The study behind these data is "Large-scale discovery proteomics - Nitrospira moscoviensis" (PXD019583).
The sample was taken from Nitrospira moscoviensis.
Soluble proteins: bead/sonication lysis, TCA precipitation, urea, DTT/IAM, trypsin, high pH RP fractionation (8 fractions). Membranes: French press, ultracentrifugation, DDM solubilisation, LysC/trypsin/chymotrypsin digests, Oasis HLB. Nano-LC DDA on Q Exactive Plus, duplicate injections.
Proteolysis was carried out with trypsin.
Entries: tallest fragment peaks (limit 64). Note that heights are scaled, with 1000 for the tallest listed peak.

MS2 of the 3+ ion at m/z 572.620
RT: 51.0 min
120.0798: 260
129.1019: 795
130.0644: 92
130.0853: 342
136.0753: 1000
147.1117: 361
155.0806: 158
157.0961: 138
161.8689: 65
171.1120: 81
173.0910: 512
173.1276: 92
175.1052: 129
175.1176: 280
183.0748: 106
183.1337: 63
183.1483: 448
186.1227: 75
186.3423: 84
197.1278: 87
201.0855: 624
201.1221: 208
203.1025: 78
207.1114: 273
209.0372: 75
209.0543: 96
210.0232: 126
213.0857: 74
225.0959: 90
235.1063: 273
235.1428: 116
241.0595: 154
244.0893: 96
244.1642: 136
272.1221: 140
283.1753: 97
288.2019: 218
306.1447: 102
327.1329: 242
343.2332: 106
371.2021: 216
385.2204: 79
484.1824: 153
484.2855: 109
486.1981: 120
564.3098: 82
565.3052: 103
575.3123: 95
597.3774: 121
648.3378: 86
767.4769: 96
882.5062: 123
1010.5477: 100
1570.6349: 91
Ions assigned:
  129.1019 y1-H2O
  130.0853 y1-NH3
  136.0753 Y immonium
  147.1117 y1
  173.0910 a2
  183.0748 b2-H2O
  201.0855 b2
  244.0893 int(GAD)
  272.1221 b3
  306.1447 int(AYA)
  371.2021 y3
  484.2855 y4
  597.3774 y5
  767.4769 y7
  882.5062 y8
  1010.5477 y10
Candidate sequences:
1. AEAYAEAGADAVLIHSK (99%)
Modified residues: none
Molecular formula: C75H118N20O26
Monoisotopic mass: 1714.8526 Da
Cleavages seen: 9 of 16
Protein match: Phosphoenolpyruvate mutase (pepM, A0A0K2G853)
Measured neutral mass: 1714.838 Da
Order taken from the database: A1-E2, Y4-A7, G8-A9, A11-V12, H15-S16